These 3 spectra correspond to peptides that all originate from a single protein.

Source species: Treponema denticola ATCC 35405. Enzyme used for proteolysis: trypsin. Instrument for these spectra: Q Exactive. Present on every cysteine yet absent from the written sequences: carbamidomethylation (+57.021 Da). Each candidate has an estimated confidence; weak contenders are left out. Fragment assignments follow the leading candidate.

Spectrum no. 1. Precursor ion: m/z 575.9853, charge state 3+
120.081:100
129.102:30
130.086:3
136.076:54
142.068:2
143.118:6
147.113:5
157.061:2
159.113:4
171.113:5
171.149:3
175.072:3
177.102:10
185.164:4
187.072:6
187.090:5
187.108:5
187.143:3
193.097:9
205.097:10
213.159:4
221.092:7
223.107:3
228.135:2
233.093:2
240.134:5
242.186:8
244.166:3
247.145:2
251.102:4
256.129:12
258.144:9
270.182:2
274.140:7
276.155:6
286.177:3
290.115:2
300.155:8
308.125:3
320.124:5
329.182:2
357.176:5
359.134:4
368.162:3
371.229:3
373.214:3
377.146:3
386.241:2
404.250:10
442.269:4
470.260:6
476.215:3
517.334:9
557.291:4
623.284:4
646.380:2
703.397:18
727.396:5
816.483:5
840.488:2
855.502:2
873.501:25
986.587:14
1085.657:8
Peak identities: 120.081 [immonium F], 136.076 [immonium Y], 129.102 [y1-H2O], 873.501 [y8], 703.397 [y6], 986.587 [y9], 256.129 [SSV-H2O internal], 404.250 [y3], 177.102 [a2], 205.097 [b2], 517.334 [y4], 193.097 [GY-CO internal], 258.144 [y2-H2O], 1085.657 [y10], 242.186 [LK internal], 300.155 [LGE internal], 274.140 [SSV internal], 221.092 [GY internal], 276.155 [y2], 187.072 [GE internal], 143.118 [LG-CO internal], 357.176 [GLGE internal], 147.113 [y1], 187.108 [SV internal], 171.113 [LG internal], 816.483 [y7], 159.113 [SV-CO internal], 185.164 [VL-CO internal], 251.102 [YS internal], 213.159 [VL internal], 623.284 [b6-H2O], 308.125 [GYS internal], 286.177 [SVV internal], 223.107 [YS-CO internal], 371.229 [ELK internal], 130.086 [y1-NH3], 175.072 [SS internal], 368.162 [b3], 646.380 [y5], 386.241 [y3-H2O], 157.061 [SS-H2O internal], 290.115 [GYS-H2O internal], 233.093 [YS-H2O internal], 228.135 [GLG internal], 270.182 [VLG internal]
Top hit: FGYSSVVLGLGELKEK (confident)

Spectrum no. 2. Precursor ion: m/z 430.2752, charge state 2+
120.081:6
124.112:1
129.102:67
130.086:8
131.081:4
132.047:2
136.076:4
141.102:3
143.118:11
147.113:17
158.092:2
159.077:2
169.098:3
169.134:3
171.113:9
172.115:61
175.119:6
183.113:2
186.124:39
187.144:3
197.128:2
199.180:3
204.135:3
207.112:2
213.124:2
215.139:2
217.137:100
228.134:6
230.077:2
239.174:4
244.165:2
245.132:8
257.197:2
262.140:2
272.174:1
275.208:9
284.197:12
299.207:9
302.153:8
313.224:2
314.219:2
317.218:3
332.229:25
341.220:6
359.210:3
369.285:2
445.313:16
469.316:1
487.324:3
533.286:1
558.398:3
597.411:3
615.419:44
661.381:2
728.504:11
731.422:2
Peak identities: 217.137 [a2], 129.102 [y1-H2O], 615.419 [y6], 186.124 [GK internal], 332.229 [y3], 147.113 [y1], 445.313 [y4], 284.197 [IGL internal], 728.504 [y7], 143.118 [IG-CO internal], 275.208 [y2], 171.113 [IG internal], 299.207 [IGK internal], 130.086 [y1-NH3], 302.153 [b3], 245.132 [b2], 341.220 [GLIG internal], 558.398 [y5], 257.197 [y2-H2O], 314.219 [y3-H2O]
Top hit: MIGLIGKK (confident)

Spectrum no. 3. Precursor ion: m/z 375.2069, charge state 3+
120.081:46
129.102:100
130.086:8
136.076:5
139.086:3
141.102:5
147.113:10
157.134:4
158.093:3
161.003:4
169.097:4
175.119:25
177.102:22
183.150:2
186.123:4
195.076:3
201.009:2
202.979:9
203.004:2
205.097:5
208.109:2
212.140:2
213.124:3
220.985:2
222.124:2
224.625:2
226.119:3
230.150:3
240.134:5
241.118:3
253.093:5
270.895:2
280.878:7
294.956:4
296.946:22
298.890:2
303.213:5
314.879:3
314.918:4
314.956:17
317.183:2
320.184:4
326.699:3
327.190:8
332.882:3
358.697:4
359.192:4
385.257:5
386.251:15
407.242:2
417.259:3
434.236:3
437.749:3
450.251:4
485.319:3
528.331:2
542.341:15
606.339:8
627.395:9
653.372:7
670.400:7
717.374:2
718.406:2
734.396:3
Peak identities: 120.081 [immonium F], 175.119 [y1], 386.251 [y3-CH4SO], 542.341 [y5-CH4SO], 606.339 [y5], 670.400 [y6-CH4SO], 303.213 [y2], 359.192 [y6-NH3++], 450.251 [y3], 186.123 [b2], 169.097 [b2-NH3], 158.093 [y1-NH3], 485.319 [y4-CH4SO], 734.396 [y6], 226.119 [b3-NH3], 717.374 [y6-NH3]
Top hit: GKGFQGVM(ox)KR (confident)

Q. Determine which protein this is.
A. Large ribosomal subunit protein uL3 (rplC, Q73PN1).

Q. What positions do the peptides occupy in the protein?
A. MIGLIGKK (1-8), FGYSSVVLGLGELKEK (43-58), GKGFQGVMKR (113-122).

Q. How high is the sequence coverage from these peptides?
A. A total of 34 of 208 residues (16%).